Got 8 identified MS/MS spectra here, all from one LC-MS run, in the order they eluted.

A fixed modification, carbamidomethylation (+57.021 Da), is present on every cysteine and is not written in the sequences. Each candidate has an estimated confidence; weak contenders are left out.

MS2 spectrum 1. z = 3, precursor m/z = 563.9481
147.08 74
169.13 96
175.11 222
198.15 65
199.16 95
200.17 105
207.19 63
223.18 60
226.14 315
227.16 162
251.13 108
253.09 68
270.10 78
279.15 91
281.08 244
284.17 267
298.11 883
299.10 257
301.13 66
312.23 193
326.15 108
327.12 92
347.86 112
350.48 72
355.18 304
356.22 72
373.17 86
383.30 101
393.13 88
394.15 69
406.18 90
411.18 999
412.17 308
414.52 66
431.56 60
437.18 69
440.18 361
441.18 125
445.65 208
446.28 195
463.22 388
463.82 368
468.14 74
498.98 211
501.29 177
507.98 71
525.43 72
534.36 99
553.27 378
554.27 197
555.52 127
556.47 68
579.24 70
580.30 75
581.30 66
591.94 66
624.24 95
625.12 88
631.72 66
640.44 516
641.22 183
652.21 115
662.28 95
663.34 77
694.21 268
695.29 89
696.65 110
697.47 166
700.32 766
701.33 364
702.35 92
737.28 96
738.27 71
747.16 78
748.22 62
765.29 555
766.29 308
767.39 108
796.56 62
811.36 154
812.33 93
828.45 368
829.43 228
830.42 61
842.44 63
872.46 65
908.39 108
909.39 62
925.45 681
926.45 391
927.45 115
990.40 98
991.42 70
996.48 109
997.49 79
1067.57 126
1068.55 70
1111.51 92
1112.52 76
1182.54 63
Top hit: CHIPADAPQFIQHR, high, 99%
Peak identities:
b3: 411.18
b2: 298.11
y5: 700.32
y7: 925.45
b7 or y13++: 765.29
y11++: 640.44
y7 iso1: 926.45
y7++: 463.22
y4: 553.27
y6: 828.45
y5 iso1: 701.33
y3: 440.18
b3 iso1: 412.17
b6: 694.21
y6 iso1: 829.43
y1: 175.11
y8++: 498.98
y2: 312.23
y6-NH3: 811.36
y3 iso1: 441.18
b6++: 347.86
y8: 996.48
y7-NH3: 908.39
b7++: 383.30
b9: 990.40
y6-NH3 iso1: 812.33
y9: 1111.51
b6 iso1: 695.29
b3-H2O: 393.13
y8 iso1: 997.49
a2: 270.10
y9 iso1: 1112.52
b5: 579.24
b9 iso1: 991.42
y10++: 591.94
y10: 1182.54
y7-NH3 iso1: 909.39
b8++: 431.56

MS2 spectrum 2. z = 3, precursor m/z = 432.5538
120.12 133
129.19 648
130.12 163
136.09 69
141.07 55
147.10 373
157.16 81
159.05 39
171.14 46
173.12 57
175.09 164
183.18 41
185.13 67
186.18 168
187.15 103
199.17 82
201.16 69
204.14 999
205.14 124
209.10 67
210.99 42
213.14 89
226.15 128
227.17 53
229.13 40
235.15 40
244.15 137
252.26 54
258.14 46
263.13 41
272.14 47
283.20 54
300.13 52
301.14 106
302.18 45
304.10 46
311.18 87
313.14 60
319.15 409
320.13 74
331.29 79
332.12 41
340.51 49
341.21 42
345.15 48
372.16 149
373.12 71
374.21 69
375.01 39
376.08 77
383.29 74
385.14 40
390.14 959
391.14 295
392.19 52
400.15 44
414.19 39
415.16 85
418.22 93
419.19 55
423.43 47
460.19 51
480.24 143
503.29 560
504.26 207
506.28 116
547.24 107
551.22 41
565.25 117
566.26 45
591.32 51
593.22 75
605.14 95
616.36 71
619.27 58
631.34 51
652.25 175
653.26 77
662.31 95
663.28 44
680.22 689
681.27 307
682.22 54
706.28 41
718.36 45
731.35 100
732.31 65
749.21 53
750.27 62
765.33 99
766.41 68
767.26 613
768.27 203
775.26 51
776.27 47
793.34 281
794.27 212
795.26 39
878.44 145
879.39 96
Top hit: SSDKFDIIADGK, high, 99%
Peak identities:
y2: 204.14
y4: 390.14
b6: 680.22
y1-H2O: 129.19
y5: 503.29
y3: 319.15
y1: 147.10
b6 iso1: 681.27
y4 iso1: 391.14
b7: 793.34
y5 iso1: 504.26
y2-H2O: 186.18
b2: 175.09
y4-H2O: 372.16
y8: 878.44
b9-H2O++: 480.24
imm. F: 120.12
b5: 565.25
b5-H2O or b10++: 547.24
y3-H2O: 301.14
y7: 731.35
y8 iso1: 879.39
y11++: 605.14
b6-H2O: 662.31
b4: 418.22
y6: 616.36
b4-H2O: 400.15

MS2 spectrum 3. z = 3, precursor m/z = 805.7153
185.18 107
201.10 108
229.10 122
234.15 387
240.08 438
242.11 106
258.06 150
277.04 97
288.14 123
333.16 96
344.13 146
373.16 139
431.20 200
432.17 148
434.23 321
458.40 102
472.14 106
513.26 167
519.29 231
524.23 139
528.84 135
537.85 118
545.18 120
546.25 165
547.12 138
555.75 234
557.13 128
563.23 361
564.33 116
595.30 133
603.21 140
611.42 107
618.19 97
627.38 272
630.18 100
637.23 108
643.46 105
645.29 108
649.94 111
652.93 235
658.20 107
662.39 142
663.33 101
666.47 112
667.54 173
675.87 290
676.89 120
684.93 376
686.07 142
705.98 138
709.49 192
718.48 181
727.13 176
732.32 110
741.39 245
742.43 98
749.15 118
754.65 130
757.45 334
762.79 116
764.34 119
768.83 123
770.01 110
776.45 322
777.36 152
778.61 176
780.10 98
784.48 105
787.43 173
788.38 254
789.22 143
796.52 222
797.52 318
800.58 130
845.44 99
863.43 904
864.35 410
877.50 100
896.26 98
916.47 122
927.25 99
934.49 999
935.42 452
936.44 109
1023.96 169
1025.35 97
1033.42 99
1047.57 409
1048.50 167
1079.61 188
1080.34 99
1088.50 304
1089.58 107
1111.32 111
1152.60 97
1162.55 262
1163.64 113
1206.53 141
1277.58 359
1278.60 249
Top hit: EKSEM[+15.9949]KM[+15.9949]EIDDLASNVETVSK, high, 99%
Peak identities:
y9: 934.49
y8: 863.43
y9 iso1: 935.42
b2-H2O: 240.08
y8 iso1: 864.35
y10: 1047.57
y2: 234.15
b11++: 684.93
y5: 563.23
y12: 1277.58
y7: 776.45
y4: 434.23
b10++: 627.38
y11: 1162.55
y12 iso1: 1278.60
b12++: 741.39
y19++: 1079.61
b8++: 513.26
y10 iso1: 1048.50
y5-NH3: 546.25
y7 iso1: 777.36
b2: 258.06
y6: 662.39
b5-H2O: 603.21
y10++: 524.23
y9-H2O: 916.47
y5 iso1: 564.33
y11 iso1: 1163.64
b6-NH3 or b12-H2O++: 732.32
y6-NH3: 645.29
b15++: 877.50
y8-H2O: 845.44
b8: 1025.35
y3: 333.16

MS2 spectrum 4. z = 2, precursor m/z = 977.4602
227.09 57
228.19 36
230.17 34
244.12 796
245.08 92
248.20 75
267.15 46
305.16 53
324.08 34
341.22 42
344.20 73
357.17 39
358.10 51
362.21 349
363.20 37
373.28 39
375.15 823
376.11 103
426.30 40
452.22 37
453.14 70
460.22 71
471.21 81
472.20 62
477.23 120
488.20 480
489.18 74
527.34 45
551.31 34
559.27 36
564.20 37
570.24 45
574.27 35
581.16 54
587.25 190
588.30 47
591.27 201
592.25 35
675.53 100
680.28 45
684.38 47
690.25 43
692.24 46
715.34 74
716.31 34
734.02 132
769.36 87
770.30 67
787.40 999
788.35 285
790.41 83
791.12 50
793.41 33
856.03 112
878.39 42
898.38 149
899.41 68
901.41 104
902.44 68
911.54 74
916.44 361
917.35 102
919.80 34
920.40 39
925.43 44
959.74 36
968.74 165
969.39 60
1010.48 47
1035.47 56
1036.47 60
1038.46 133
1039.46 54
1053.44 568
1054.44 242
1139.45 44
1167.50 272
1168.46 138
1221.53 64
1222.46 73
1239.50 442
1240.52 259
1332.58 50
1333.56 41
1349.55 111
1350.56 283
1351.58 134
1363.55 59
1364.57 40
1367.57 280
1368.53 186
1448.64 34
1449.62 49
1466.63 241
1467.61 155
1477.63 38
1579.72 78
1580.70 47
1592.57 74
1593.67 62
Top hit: DQMLVQWHEPVNDGGTK, high, 99%
Peak identities:
y8: 787.40
b3: 375.15
b2: 244.12
y10: 1053.44
b4: 488.20
y11: 1239.50
y9: 916.44
y4: 362.21
y8 iso1: 788.35
y12-NH3: 1350.56
y12: 1367.57
b9: 1167.50
y11 iso1: 1240.52
y10 iso1: 1054.44
y13: 1466.63
y6: 591.27
b5: 587.25
y12 iso1: 1368.53
precursor-H2O++: 968.74
y13 iso1: 1467.61
y9-H2O: 898.38
b9 iso1: 1168.46
y12-NH3 iso1: 1351.58
b8: 1038.46
y13++: 734.02
y5: 477.23
y15++: 856.03
y12-H2O: 1349.55
b7: 901.41
b3 iso1: 376.11
y9 iso1: 917.35
y12-H2O++: 675.53
y8-H2O: 769.36
y14++: 790.41
b4-NH3: 471.21
y14: 1579.72
y2: 248.20
b6: 715.34
b13: 1592.57
b4 iso1: 489.18
y11-NH3: 1222.46
y4-H2O: 344.20
b7 iso1: 902.44
y11-H2O: 1221.53
b13 iso1: 1593.67
y10-NH3: 1036.47
b11: 1363.55
b2-NH3: 227.09
y10-H2O: 1035.47
b8 iso1: 1039.46
y3: 305.16
b3-NH3: 358.10
y12++: 684.38
a8: 1010.48
b5 iso1: 588.30
y14 iso1: 1580.70
y10++: 527.34
b5-NH3: 570.24
y7: 690.25
b11 iso1: 1364.57
b3-H2O: 357.17
b12: 1477.63
y4 iso1: 363.20
a5: 559.27
y6-NH3: 574.27
y6 iso1: 592.25
y2-H2O: 230.17
b6 iso1: 716.31
y13-H2O: 1448.64

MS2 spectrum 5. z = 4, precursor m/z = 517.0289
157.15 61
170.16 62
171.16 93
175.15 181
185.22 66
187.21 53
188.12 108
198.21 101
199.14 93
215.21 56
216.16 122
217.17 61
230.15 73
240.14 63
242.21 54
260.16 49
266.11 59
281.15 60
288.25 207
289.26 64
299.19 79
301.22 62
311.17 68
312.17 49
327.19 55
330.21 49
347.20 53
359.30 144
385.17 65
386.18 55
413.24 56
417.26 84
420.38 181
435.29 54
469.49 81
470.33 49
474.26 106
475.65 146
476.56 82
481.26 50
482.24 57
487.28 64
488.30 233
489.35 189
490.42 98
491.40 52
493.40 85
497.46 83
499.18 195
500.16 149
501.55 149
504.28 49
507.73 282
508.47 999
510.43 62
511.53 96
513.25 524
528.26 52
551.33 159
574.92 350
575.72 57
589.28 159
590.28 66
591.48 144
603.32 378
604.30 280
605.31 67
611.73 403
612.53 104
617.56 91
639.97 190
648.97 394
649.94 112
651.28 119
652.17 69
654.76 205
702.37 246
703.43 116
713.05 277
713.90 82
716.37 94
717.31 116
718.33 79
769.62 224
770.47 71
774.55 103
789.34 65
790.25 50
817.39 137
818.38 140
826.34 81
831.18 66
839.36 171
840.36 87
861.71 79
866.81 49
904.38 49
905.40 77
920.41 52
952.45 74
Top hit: NTQAILKDTQLHLDDALR, fairly high, 90%
Peak identities:
y11++: 648.97
y15+++: 574.92
y12++: 713.05
y6: 702.37
y13++: 769.62
y2: 288.25
y7++: 420.38
y1: 175.15
y7: 839.36
y5: 589.28
y3: 359.30
y10++: 591.48
b2: 216.16
y6 iso1: 703.43
a2: 188.12
y4: 474.26
y7 iso1: 840.36
b9++: 493.40
y8: 952.45
y5 iso1: 590.28
y1-H2O: 157.15
b5: 528.26

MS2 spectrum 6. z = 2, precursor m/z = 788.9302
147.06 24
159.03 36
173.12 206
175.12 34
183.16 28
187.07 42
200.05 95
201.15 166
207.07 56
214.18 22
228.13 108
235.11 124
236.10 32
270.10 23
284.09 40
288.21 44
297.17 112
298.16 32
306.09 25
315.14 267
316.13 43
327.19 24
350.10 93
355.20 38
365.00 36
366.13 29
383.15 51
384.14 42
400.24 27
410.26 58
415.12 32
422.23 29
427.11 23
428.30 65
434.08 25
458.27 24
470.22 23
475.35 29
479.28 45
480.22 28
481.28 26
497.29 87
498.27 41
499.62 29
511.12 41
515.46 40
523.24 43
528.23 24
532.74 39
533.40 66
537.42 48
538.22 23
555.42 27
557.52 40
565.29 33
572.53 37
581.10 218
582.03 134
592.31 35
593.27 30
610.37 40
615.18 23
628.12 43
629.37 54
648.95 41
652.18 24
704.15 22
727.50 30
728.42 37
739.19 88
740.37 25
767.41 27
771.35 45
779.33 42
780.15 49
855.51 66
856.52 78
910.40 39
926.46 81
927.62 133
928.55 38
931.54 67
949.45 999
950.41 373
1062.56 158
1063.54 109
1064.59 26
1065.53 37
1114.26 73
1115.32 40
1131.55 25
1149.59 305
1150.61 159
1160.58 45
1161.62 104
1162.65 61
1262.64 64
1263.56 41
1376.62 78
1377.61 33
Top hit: TVNLSIPLSETSSTK, fairly high, 90%
Peak identities:
y9: 949.45
y9 iso1: 950.41
y11: 1149.59
b3: 315.14
a2: 173.12
b2: 201.15
y11 iso1: 1150.61
y10: 1062.56
b3-H2O: 297.17
y10 iso1: 1063.54
y7: 739.19
b5-H2O: 497.29
y13: 1376.62
y9-H2O: 931.54
b4: 428.30
y12: 1262.64
b4-H2O: 410.26
y5: 523.24
y12 iso1: 1263.56
b6-H2O: 610.37
y13 iso1: 1377.61
y4: 422.23
b2-H2O: 183.16
a4: 400.24
y7 iso1: 740.37
y11-H2O: 1131.55
y1: 147.06

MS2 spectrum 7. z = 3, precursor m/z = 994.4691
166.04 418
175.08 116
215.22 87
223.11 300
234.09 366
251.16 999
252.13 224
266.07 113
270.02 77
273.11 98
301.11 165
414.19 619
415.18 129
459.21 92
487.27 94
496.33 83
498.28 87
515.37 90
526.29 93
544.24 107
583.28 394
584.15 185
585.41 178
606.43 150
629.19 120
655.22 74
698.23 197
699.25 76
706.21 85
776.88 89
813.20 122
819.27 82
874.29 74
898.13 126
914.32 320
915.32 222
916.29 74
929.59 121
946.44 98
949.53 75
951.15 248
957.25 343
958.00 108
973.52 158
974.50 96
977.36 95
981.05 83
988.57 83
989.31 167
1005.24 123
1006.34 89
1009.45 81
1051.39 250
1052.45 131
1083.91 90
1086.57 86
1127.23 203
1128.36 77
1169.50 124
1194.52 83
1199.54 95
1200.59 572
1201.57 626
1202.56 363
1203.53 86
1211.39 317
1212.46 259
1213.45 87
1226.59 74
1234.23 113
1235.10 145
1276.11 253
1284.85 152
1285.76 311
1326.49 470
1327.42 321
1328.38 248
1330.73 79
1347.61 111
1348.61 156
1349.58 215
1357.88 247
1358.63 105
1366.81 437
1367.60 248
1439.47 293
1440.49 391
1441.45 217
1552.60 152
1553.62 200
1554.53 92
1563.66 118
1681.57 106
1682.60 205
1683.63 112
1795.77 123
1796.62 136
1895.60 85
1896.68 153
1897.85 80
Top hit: IHYTNTSGVLTLEILDCHTDDSGTYR, high, 99%
Peak identities:
b2: 251.16
b3: 414.19
y11: 1326.49
y5: 583.28
y11 iso1: 1327.42
y8: 914.32
y10: 1211.39
a2: 223.11
y12: 1439.47
y10 iso1: 1212.46
y9: 1051.39
y8 iso1: 915.32
y6: 698.23
y5 iso1: 584.15
b9: 973.52
y13: 1552.60
y23++: 1284.85
y10++: 606.43
y9 iso1: 1052.45
b3 iso1: 415.18
y15++: 898.13
b11-H2O: 1169.50
y17++: 1005.24
y7: 813.20
b5: 629.19
y1: 175.08
y22++: 1234.23
b10++: 544.24
y14: 1681.57
b9 iso1: 974.50
b9++ or a4: 487.27
y9++: 526.29
b4: 515.37
y13++: 776.88
b10: 1086.57
precursor-H2O+++: 988.57
y4: 496.33
y6 iso1: 699.25
b8: 874.29

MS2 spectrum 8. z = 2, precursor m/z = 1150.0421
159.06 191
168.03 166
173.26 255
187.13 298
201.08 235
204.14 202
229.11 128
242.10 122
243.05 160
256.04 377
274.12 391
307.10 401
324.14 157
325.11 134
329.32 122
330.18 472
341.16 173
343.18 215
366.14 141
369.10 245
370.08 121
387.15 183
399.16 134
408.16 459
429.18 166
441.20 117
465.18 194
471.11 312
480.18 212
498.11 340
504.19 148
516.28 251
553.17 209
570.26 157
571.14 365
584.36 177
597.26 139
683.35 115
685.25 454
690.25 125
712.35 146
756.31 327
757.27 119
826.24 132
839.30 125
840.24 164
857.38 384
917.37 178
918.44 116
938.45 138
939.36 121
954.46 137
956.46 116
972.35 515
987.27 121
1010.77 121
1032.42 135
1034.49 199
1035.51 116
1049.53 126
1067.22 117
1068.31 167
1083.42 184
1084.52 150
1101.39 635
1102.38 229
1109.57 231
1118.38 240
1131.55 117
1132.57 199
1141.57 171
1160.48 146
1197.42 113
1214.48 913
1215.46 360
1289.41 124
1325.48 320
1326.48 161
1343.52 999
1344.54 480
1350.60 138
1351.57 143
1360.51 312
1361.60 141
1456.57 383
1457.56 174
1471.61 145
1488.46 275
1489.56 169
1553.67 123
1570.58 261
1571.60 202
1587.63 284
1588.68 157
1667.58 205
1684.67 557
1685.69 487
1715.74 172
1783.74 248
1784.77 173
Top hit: SVSLEVNNLELEDTANYTCK, high, 99%
Peak identities:
y11: 1343.52
y10: 1214.48
y9: 1101.39
y14: 1684.67
y8: 972.35
y14 iso1: 1685.69
y11 iso1: 1344.54
y3: 408.16
y5: 685.25
y2: 307.10
b3: 274.12
y7: 857.38
y12: 1456.57
b3-H2O: 256.04
y4: 571.14
y10 iso1: 1215.46
y6: 756.31
b2: 187.13
y13: 1570.58
b5: 516.28
y15: 1783.74
b4-H2O: 369.10
y9 iso1: 1102.38
y4-H2O: 553.17
y13 iso1: 1571.60
a2: 159.06
y9-H2O: 1083.42
b4: 387.15
y12 iso1: 1457.56
y15 iso1: 1784.77
y9-H2O iso1: 1084.52
b7-NH3: 712.35
b6-H2O: 597.26
b9-H2O: 938.45
y7-H2O: 839.30
y13-NH3: 1553.67
y6 iso1: 757.27
b9: 956.46
y10-NH3: 1197.42

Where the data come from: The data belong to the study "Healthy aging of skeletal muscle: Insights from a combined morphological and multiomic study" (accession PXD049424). Sampled organism(s): Homo sapiens. Conditions of this sample: material: skeletal muscle biopsy; clinical group: healthy (no neuromuscular disorder); extract: whole tissue protein lysate, tryptic digest. Cleaved with trypsin. Note that the data were acquired on Orbitrap Fusion Lumos with HCD fragmentation. Fragment m/z values are accurate only to about 0.5.